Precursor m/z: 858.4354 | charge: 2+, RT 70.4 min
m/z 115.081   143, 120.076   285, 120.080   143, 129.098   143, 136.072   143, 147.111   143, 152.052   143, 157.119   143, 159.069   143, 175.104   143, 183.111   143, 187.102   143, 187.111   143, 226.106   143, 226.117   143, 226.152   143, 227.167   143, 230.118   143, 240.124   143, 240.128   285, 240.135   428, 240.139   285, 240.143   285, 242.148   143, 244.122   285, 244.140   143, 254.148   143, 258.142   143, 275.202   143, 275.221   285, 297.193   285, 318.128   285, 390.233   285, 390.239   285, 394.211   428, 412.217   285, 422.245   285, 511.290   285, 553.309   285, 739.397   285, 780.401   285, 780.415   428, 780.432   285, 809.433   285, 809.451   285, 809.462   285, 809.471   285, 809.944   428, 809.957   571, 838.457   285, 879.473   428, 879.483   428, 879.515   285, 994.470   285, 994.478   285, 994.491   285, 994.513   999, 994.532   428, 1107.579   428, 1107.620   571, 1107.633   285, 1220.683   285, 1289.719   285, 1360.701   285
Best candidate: VSAAS(ph)LLDVSTTTDKK (confidence 98%)
PTMs: phosphorylation on S5
Elemental formula: C69H123N18O30P
Precursor mass error: +10.0 ppm
Explained intensity: 30%
Backbone bonds with an ion: 9 of 15
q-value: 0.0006
Taxon: Chlamydomonas reinhardtii
Annotated peaks: 994.513 = y9, 240.135 = b3-H2O, 780.415 = y7, 879.483 = y8, 1107.579 = y10, 390.233 = y3, 511.290 = b6-H3PO4, 739.397 = b8-H3PO4, 809.433 = parent-H3PO4(2+), 838.457 = b9-H3PO4, 1220.683 = y11, 1289.719 = y12-H3PO4, 147.111 = y1, 187.111 = b2, 258.142 = b3

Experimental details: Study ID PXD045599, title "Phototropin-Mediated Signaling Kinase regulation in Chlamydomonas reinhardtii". Species sampled: Chlamydomonas reinhardtii. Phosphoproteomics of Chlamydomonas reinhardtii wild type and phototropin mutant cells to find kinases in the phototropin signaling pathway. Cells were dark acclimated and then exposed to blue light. The enzyme used for digestion was trypsin. Analysis was carried out on TripleTOF 5600.